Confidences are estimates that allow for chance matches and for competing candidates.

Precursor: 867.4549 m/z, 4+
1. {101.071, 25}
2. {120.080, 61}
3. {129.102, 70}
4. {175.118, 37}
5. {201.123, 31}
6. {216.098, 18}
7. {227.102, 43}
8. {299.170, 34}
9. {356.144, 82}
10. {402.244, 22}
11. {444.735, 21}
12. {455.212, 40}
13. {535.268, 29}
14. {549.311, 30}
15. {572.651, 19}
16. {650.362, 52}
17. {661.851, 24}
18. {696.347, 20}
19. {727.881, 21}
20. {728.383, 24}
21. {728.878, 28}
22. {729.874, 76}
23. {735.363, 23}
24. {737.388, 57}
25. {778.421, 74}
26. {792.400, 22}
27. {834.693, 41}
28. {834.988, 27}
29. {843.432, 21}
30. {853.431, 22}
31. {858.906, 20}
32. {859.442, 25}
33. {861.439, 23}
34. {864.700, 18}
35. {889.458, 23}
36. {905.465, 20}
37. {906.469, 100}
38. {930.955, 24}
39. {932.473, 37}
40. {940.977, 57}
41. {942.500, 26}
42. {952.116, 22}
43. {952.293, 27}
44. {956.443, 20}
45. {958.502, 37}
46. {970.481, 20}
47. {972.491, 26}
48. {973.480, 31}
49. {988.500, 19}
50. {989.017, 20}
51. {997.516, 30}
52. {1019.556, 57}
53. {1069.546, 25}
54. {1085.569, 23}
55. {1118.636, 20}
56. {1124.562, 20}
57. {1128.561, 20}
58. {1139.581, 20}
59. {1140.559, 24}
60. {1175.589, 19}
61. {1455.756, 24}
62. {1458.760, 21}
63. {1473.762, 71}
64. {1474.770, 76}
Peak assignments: imm. Q at 101.071; imm. F at 120.080; y1 at 175.118; int SI at 201.123; b2 at 216.098; int PE at 227.102; int LNA at 299.170; int PEE at 356.144; y3 at 402.244; y7-H2O 2+ at 444.735; int PEEV at 455.212; b10 2+ at 535.268; y4 at 549.311; y5 at 650.362; y12-H2O 2+ at 728.383; y12-NH3 2+ at 728.878; b15 2+ at 735.363; y12 2+ at 737.388; y6 at 778.421; y7-NH3 at 889.458; b18 2+ at 905.465; y7 at 906.469; b19-NH3 2+ at 932.473; b19 2+ at 940.977; b9 at 956.443; b20-H2O 2+ at 988.500; b20-NH3 2+ at 989.017; b20 2+ at 997.516; y8 at 1019.556; b10 at 1069.546; y9 at 1118.636; b11 at 1140.559; y12-H2O at 1455.756; y12 at 1473.762; y12 isotope at 1474.770
Best match: TNDRPSIGN(deam)LAGANSLLNALPEEVIQQTFNLR, probability 75%; alternatively TN(deam)DRPSIGNLAGANSLLNALPEEVIQQTFNLR, probability 10%
These differ only in where the modification sits.

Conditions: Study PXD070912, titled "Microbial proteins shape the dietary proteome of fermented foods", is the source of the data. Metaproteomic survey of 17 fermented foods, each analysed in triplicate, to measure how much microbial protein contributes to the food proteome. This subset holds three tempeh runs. Sample details: material: tempeh; extract: SDS lysate, S-Trap tryptic peptides. The digest was prepared with trypsin. Tandem mass spectra were obtained on Orbitrap Exploris 480 by means of HCD fragmentation.